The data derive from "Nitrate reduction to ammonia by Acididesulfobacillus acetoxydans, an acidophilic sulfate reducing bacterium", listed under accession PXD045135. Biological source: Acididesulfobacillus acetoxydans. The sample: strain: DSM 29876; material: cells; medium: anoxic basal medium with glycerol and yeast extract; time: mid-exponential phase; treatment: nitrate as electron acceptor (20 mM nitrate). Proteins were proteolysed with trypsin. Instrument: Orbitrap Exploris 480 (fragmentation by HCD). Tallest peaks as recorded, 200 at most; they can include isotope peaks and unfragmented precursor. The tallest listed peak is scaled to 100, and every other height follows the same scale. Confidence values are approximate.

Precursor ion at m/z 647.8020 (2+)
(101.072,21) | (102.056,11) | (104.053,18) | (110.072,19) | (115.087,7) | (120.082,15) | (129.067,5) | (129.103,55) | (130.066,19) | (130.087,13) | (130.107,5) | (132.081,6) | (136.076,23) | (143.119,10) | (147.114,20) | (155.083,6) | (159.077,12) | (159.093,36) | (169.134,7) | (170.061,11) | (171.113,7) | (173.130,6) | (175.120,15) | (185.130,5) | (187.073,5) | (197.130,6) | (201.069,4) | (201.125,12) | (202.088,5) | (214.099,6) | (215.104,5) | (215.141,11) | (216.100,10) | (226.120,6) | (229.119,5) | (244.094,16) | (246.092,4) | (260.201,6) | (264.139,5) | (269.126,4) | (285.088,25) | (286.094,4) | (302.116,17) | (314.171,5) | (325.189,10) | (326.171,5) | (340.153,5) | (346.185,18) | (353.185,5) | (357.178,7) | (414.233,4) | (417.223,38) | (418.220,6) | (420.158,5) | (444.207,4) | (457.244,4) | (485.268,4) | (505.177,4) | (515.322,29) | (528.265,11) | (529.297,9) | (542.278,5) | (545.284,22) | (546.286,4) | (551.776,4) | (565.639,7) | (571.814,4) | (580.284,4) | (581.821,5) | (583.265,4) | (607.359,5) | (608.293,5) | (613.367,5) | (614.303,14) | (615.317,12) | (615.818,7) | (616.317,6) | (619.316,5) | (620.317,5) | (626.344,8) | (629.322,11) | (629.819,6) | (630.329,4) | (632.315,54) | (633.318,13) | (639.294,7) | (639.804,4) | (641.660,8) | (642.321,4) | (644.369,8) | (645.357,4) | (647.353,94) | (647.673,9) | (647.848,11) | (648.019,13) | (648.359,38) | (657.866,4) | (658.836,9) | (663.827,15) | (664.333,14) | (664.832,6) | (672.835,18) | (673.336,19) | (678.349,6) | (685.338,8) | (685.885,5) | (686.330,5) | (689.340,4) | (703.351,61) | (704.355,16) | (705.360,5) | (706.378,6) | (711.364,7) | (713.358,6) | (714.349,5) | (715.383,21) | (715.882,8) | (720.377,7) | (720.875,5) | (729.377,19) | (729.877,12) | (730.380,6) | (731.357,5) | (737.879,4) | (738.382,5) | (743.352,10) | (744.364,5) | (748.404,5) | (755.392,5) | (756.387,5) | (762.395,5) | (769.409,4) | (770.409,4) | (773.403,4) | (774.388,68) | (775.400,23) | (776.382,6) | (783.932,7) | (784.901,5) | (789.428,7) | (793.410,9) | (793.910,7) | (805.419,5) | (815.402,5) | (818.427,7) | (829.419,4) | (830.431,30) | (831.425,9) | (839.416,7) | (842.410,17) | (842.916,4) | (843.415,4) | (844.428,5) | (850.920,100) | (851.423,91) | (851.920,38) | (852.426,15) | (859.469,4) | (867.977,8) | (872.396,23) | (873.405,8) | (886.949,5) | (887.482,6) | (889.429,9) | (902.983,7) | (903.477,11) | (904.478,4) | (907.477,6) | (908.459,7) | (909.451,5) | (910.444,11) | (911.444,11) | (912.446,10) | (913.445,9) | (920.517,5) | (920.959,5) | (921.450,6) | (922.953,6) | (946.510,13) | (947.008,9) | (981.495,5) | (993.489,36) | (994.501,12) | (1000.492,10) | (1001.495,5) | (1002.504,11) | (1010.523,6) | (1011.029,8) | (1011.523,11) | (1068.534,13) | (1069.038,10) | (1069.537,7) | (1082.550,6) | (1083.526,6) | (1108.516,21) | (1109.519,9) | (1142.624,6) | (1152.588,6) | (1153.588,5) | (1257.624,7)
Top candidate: WDYGEEPSALK, confident, 99%
Molecular formula: C59H83N13O20
Calculated mass: 1293.5877 Da
Matched intensity: 16%
Bond coverage: 8 of 10
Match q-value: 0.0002
From protein: Formate dehydrogenase, nitrate-inducible, major subunit (DEACI_2866, A0A8S0VXR2)
Organism: Acididesulfobacillus acetoxydans
Assigned peaks: immonium E at 102.056 | y1-H2O at 129.103 | y1-NH3 at 130.087 | y1-H2O isotope at 130.107 | immonium Y at 136.076 | y1 at 147.114 | immonium W at 159.093 | y2 at 260.201 | b2 at 302.116 | y6-NH3^2+ at 314.171 | y5 at 515.322 | y6-H2O at 626.344 | parent-NH3^2+ at 639.294 | y6 at 644.369 | y7-H2O at 755.392 | y7-NH3 at 756.387 | y7 at 773.403 | y8 at 830.431 | y9 at 993.489 | y9 isotope at 994.501 | y10 at 1108.516 | y10 isotope at 1109.519
Probable co-eluting peptide: AWRAEEEKTGVSLQDIAASQAGNR/4 at m/z 647.58, with y1 at 175.120 | y3 at 346.185 | y4 at 417.223 | b4 at 485.268 | y5 at 545.284 | y6 at 632.315 | y7 at 703.351 | b6 at 743.352 | y8 at 774.388 | b7 at 872.396 | b8 at 1000.492 | y10 at 1002.504 | b11 at 1257.624